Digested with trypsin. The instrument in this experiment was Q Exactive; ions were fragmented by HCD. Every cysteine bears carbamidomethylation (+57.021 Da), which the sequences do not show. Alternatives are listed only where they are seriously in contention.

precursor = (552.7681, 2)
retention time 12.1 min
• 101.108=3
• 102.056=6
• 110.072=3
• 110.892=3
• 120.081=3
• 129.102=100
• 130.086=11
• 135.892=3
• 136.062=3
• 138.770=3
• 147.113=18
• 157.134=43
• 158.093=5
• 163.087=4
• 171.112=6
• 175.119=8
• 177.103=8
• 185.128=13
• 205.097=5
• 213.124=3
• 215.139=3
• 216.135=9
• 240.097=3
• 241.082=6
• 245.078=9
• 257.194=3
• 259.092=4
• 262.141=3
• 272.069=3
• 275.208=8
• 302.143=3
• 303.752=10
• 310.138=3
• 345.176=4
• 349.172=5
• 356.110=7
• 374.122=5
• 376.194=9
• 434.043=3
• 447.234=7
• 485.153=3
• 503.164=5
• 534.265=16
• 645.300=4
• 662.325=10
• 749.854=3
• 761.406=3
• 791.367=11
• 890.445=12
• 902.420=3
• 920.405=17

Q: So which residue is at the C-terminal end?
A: It is arginine (R).

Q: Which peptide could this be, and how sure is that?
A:
1) AIEEQSAGGSR (99%)

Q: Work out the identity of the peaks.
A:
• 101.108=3 n/a
• 102.056=6 imm(E)
• 110.072=3 n/a
• 110.892=3 n/a
• 120.081=3 n/a
• 129.102=100 n/a
• 130.086=11 n/a
• 135.892=3 n/a
• 136.062=3 n/a
• 138.770=3 n/a
• 147.113=18 n/a
• 157.134=43 a2
• 158.093=5 y1-NH3
• 163.087=4 n/a
• 171.112=6 n/a
• 175.119=8 y1
• 177.103=8 n/a
• 185.128=13 b2
• 205.097=5 n/a
• 213.124=3 n/a
• 215.139=3 n/a
• 216.135=9 n/a
• 240.097=3 n/a
• 241.082=6 n/a
• 245.078=9 n/a
• 257.194=3 n/a
• 259.092=4 n/a
• 262.141=3 n/a
• 272.069=3 n/a
• 275.208=8 n/a
• 302.143=3 y3-NH3
• 303.752=10 n/a
• 310.138=3 n/a
• 345.176=4 n/a
• 349.172=5 n/a
• 356.110=7 n/a
• 374.122=5 n/a
• 376.194=9 y4
• 434.043=3 n/a
• 447.234=7 y5
• 485.153=3 n/a
• 503.164=5 n/a
• 534.265=16 y6
• 645.300=4 y7-NH3
• 662.325=10 y7
• 749.854=3 n/a
• 761.406=3 n/a
• 791.367=11 y8
• 890.445=12 n/a
• 902.420=3 n/a
• 920.405=17 y9

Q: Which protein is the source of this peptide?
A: Rhea, isoform B (rhea, Q9VSL8), residues 1555 to 1565; number of other genes with the same peptide: 1.

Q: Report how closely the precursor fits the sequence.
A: Theoretical m/z 552.7676; mass error +0.8 ppm.

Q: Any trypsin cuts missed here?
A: None.